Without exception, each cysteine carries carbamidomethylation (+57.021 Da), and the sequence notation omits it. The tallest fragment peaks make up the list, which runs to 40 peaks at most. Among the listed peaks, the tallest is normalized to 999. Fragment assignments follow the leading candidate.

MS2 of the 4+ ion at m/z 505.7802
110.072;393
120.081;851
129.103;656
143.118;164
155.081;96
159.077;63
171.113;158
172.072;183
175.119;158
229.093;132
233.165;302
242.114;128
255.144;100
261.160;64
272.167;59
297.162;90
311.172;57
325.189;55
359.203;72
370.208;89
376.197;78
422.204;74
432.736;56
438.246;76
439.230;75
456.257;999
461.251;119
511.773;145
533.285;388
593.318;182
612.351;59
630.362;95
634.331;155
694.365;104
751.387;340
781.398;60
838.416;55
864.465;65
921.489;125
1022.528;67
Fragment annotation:
m/z 110.072: Imm-H
m/z 120.081: Imm-F
m/z 143.118: internal GL-CO
m/z 155.081: internal PG
m/z 159.077: internal TG
m/z 171.113: internal GL
m/z 175.119: y1
m/z 233.165: a2
m/z 242.114: internal PGS
m/z 255.144: y2-NH3
m/z 261.160: b2
m/z 297.162: y5++
m/z 359.203: y3
m/z 370.208: internal KPGS
m/z 376.197: y7++
m/z 432.736: y8++
m/z 438.246: y4-H2O
m/z 439.230: y4-NH3
m/z 456.257: y4
m/z 461.251: y9++
m/z 511.773: y10++
m/z 593.318: y5
m/z 612.351: b6-H2O
m/z 630.362: b6
m/z 694.365: y6
m/z 751.387: y7
m/z 864.465: y8
m/z 921.489: y9
m/z 1022.528: y10
Proposed peptides:
* FLKPGSPTGLTGLGTHPSPR, 0.99
PTMs: none | Mass error: +0.8 ppm | Matched intensity: 74% | Bonds covered: 11 of 19 | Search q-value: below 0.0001 | Protein match: NADH-ubiquinone oxidoreductase 29.9 kDa subunit, mitochondrial (nuo-32, P24919) | Species: Neurospora crassa | Measured neutral mass: 2019.092 Da | Order not fixed by the main ion series: F1-L2, K3-S6, P7-L10, S18-P19

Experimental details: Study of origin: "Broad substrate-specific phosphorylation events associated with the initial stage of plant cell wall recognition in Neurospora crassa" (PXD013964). The sample material stems from Neurospora crassa. The sample: strain: FGSC 2489; genotype: wild type; medium: Vogel's salts, pre-grown on 2% sucrose; treatment: D-galacturonic acid + L-rhamnose; dose: 1 mM each; time: 2 minute. Digest: trypsin. The instrument used was Q Exactive.